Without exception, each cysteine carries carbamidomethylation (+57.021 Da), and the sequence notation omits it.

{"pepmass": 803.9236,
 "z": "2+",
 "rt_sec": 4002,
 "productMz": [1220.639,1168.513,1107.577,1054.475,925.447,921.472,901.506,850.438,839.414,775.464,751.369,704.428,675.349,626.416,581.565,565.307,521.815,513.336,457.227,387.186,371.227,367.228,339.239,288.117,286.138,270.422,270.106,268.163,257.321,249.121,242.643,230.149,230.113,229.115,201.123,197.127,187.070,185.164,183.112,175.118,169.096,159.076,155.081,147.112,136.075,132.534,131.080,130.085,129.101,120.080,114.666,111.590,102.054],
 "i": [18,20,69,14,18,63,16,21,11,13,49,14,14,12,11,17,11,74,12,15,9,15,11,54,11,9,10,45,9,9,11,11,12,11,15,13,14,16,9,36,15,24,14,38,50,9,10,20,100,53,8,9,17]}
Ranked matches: {"TGEVLSVAVGEGYLGR": 0.99}
Modified residues: none; Elemental formula: C70H115N19O24; Error: -2.2 ppm; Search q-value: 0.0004; Protein match: ATP synthase subunit alpha (atpA, Q9K4D5); Protein's organism: Streptomyces coelicolor
Explained peaks:
102.054 → imm E
131.080 → a2
136.075 → imm Y
159.076 → b2
175.118 → y1
270.106 → b3-H2O
286.138 → internal GEV
288.117 → b3
371.227 → internal LSVA
387.186 → b4
565.307 → y5
751.369 → y7
850.438 → y8
921.472 → y9
1107.577 → y11

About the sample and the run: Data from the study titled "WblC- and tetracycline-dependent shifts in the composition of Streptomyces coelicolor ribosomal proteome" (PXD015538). Organism(s): Streptomyces coelicolor A3(2). Conditions of this sample: strain: A3(2); material: 70S ribosome fraction; genotype: wblC deletion mutant; treatment: tetracycline; dose: 0.25 µg/ml; time: 2 h. For digestion, trypsin was used. Acquisition: HCD on Q Exactive.